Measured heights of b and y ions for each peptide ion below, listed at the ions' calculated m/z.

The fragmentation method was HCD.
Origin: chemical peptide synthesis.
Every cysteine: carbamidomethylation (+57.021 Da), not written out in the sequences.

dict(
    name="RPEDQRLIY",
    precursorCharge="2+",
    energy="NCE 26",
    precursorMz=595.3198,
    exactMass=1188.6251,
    masses=[182.081,254.161,295.165,383.204,391.699,448.241,498.231,504.783,517.269,692.409,807.436,936.479,1033.531],
    heights=[4.0,8.0,2.0,8.0,11.0,8.0,100.0,38.0,3.0,97.0,7.0,6.0,15.0],
    annotation=["y1","b2","y2","b3","b6(2+)","b7(2+)","b4","b8(2+)","y8(2+)","y5","y6","y7","y8"]
)

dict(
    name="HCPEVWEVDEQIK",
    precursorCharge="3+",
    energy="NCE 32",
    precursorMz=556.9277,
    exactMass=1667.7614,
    masses=[147.113,260.197,262.600,298.097,366.200,388.255,405.174,517.298,524.192,623.261,632.325,731.393,809.340,860.436,938.383,1046.515],
    heights=[13.2,13.2,5.5,93.4,1.1,7.7,8.8,25.3,48.3,100.0,64.8,76.9,34.1,58.3,22.0,14.3],
    annotation=["y1","y2","b4(2+)","b2","y6(2+)","y3","b6(2+)","y4","b4","b5","y5","y6","b6","y7","b7","y8"]
)

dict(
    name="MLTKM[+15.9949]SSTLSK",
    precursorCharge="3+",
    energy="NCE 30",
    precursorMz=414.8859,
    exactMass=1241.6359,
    masses=[147.113,234.145,245.132,347.229,448.277,449.239,499.763,505.256,535.309,556.305,622.341,769.376,897.471,998.519],
    heights=[36.0,66.0,16.0,14.0,22.0,51.0,100.0,7.0,15.0,53.0,41.0,71.0,15.0,4.0],
    annotation=["y1","y2","b2","y3","y4","y8(2+)","y9(2+)","b9(2+)","y5","y10(2+)","y6","y7","y8","y9"]
)

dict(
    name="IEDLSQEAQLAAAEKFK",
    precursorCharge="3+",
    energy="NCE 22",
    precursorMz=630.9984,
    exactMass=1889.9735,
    masses=[243.134,358.161,471.245,603.330,622.356,667.359,693.393,710.875,764.430,767.417,824.931,889.452],
    heights=[48.2,14.3,5.4,3.6,1.8,7.1,3.6,32.2,3.6,12.5,100.0,30.3],
    annotation=["b2","b3","b4","y11(2+)","y5","y12(2+)","y6","y13(2+)","y7","y14(2+)","y15(2+)","y16(2+)"]
)

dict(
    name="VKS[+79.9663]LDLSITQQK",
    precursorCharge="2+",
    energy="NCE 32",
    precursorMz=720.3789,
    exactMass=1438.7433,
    masses=[147.113,228.171,275.171,395.169,403.230,504.278,617.362,623.280,670.845,704.394,736.364,817.478,823.396,932.505,936.480,1045.589,1212.587],
    heights=[21.0,100.0,28.0,3.0,16.0,79.0,28.0,15.0,19.0,65.0,4.0,56.0,6.0,62.0,6.0,53.0,35.0],
    annotation=["y1","b2","y2","b3","y3","y4","y5","b5","y11(2+)","y6","b6","y7","b7","y8","b8","y9","y10"]
)

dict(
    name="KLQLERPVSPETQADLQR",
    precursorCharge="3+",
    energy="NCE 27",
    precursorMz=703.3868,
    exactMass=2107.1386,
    masses=[416.262,529.267,813.416,846.949,869.958,933.987,990.529],
    heights=[33.3,33.3,16.7,16.7,50.0,100.0,83.3],
    annotation=["y3","y9(2+)","y14(2+)","b15(2+)","y15(2+)","y16(2+)","y17(2+)"]
)